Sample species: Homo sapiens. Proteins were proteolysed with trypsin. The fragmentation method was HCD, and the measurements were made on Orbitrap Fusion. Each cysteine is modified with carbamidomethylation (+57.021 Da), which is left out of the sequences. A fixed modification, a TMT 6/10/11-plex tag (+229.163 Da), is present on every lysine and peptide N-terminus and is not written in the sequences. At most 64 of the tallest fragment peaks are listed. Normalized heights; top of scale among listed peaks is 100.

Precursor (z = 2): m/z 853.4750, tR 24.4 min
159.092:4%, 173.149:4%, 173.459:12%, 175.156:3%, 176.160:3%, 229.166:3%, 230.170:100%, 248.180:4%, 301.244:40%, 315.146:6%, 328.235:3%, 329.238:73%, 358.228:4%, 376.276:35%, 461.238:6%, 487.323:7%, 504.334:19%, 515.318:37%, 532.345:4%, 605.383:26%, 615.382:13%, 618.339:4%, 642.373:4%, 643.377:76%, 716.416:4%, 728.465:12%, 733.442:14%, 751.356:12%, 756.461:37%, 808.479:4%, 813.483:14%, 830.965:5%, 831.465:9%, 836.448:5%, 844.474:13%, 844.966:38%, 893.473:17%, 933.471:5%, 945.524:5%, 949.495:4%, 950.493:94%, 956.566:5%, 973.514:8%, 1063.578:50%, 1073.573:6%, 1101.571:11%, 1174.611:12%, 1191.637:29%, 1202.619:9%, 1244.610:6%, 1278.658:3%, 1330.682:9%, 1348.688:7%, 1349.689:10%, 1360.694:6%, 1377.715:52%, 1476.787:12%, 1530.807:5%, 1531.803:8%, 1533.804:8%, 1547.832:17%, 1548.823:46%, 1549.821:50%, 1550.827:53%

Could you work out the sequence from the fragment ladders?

Precursor record: m/z 853.4750 | charge 2+ | neutral mass 1704.935 Da.

For the y series, read from the C-terminus and start from water plus a proton (19.018):
y1 376.276: +357.258 = K(+229.16)
y2 504.334: +128.058 = Q
y3 605.383: +101.049 = T
y4 733.442: +128.059 = Q
y5 893.473: +160.031 = C(+57.02)
y6 950.493: +57.020 = G
y7 1063.578: +113.085 = L/I
y8 1191.637: +128.059 = Q
y9 1377.715: +186.078 = W
The last y ion falls 328.23 short of MH+, which corresponds to V with the terminal +229.16

b ladder as read from the N-terminus, with a proton (1.007) as the base:
b1 329.238: +328.231 = V with the terminal +229.16
b2 515.318: +186.080 = W
b3 643.377: +128.059 = Q
b4 756.461: +113.084 = L/I
b5 813.483: +57.022 = G
b6 973.514: +160.031 = C(+57.02)
b7 1101.571: +128.057 = Q
b8 1202.619: +101.048 = T
b9 1330.682: +128.063 = Q
MH+ - H2O - last b ion: 357.25 = K(+229.16)

Matched peptide: VWQIGCQTQK. Calculated mass: 1704.939 Da. Caveat: nothing in these steps tells L from I.

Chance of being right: 0.99
Annotated peaks:
  376.276 y1
  504.334 y2
  605.383 y3
  733.442 y4
  893.473 y5
  950.493 y6
  1063.578 y7
  1191.637 y8
  1377.715 y9
  329.238 b1
  515.318 b2
  643.377 b3
  756.461 b4
  813.483 b5
  973.514 b6
  1101.571 b7
  1202.619 b8
  1330.682 b9
  716.416 y4-NH3
  933.471 y6-NH3
  1174.611 y8-NH3
  1360.694 y9-NH3
  301.244 a1
  487.323 a2
  615.382 a3
  728.465 a4
  945.524 a6
  1073.573 a7
  844.474 prec-H2O^2
  844.966 prec-NH3^2
  315.146 internal-WQ
  159.092 immonium W
  230.170 cleaved tag